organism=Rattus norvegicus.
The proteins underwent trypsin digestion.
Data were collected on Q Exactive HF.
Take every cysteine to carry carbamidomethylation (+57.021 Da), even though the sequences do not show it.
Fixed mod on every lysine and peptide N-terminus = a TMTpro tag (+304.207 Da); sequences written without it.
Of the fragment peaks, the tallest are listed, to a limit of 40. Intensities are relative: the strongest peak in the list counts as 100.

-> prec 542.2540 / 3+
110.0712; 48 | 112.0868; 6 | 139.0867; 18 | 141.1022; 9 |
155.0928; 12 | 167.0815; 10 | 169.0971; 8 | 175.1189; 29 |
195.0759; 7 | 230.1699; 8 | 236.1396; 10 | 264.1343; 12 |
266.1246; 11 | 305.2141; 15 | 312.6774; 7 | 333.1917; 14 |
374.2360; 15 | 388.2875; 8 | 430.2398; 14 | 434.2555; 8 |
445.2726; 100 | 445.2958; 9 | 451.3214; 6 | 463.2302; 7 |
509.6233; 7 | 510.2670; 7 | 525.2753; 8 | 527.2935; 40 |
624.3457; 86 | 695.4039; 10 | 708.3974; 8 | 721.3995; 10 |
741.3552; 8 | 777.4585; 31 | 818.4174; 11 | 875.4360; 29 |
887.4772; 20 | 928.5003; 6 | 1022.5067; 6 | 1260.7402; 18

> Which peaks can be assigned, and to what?
  175.1189 y1
  333.1917 y3
  430.2398 y4
  527.2935 y5
  624.3457 y6
  312.6774 y6++
  721.3995 y7
  510.2670 y5-NH3
  887.4772 y9-H3PO4
  445.2726 b2-H3PO4
  141.1022 int(AP-CO)
  169.0971 int(AP)
  112.0868 imm. R-NH3
  305.2141 tag ion

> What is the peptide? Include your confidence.
S[Phospho]APPS[Phospho]PPPPGTR
ID confidence: firm, 99%

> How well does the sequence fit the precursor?
The error is +1.1 ppm relative to the theoretical m/z of 542.2534.

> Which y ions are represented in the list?
y1, y3, y4, y5, y6 and y7.

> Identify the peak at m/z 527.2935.
m/z 527.2935 is identified as y5, representing the last 5 residues (PPGTR), charge 1+.